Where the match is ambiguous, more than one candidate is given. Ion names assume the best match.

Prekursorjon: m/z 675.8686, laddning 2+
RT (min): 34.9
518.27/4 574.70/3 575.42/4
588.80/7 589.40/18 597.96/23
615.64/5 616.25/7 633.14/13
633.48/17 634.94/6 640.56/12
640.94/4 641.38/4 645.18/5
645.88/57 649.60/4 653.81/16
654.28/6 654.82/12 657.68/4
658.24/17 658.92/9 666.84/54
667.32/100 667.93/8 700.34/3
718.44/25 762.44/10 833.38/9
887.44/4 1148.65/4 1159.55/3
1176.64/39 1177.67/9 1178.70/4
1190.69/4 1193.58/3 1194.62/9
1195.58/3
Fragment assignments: 667.32 p-18(2+) | 1176.64 b8 | 718.44 y6 | 589.40 y5 | 633.48 b3 | 762.44 b4 | 1177.67 b8+i | 833.38 y7 | 616.25 b3-17 | 518.27 b2 | 1148.65 a8 | 700.34 y6-18 | 1159.55 b8-17
Hits:
#1 [TMTpro]-GRDELTAER, probability 0.99
PTMs: a TMTpro tag on the N-terminus; Mass error: +0.2 ppm; Cleavages seen: 4 of 8; Precursor neutral mass: 1349.723 Da; Stretches of unproven order: G1-R2, L5-E8

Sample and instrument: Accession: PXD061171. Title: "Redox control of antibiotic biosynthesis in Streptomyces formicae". Sample source (organism): Streptomyces formicae. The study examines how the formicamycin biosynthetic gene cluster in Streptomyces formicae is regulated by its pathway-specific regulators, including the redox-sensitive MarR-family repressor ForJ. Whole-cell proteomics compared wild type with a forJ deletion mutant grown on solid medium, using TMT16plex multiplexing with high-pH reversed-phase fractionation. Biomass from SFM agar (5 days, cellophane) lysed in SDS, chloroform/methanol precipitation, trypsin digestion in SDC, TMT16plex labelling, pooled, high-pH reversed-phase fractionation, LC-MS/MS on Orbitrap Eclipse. Sample conditions: material: whole-cell biomass; medium: SFM agar; time: 5 days growth. The digestion used trypsin. Note that the data were acquired on Orbitrap Eclipse with CID fragmentation. Fragment tolerance: 0.5 m/z.